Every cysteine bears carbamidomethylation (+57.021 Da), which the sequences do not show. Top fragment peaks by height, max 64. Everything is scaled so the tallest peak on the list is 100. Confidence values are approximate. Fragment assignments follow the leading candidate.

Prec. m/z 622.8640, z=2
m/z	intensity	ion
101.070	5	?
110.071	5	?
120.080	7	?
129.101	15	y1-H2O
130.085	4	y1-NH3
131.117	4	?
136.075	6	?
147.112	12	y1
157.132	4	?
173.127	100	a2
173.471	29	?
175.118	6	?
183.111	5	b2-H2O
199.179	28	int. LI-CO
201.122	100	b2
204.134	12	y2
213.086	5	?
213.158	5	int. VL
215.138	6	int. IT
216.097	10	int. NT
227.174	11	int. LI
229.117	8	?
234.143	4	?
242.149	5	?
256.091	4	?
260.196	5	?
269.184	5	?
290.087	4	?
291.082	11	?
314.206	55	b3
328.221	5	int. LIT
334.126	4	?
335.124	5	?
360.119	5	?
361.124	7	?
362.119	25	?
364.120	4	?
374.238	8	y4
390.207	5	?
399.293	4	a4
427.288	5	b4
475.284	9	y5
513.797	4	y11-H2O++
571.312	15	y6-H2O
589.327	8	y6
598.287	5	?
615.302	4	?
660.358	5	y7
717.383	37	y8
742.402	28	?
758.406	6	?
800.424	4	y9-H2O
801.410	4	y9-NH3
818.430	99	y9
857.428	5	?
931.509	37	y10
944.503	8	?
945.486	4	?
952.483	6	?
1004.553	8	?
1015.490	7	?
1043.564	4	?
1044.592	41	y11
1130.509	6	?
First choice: TVLITGANTGIGK - 0.85; or TVIITGANTGIGK - 0.15
Modified residues: none; Monoisotopic mass: 1243.7136 Da; Mass error: -0.1 ppm; Intensity explained: 71%; Measured neutral mass: 1243.713 Da

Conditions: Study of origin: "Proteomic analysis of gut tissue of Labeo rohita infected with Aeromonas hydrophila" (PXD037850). The sample was obtained from Labeo rohita. Conditions of this sample: material: intestine tissue; treatment: vehicle (PBS injection); time: 48 hours post infection. The proteins had been digested by trypsin. Spectra were recorded on Orbitrap Fusion using HCD fragmentation.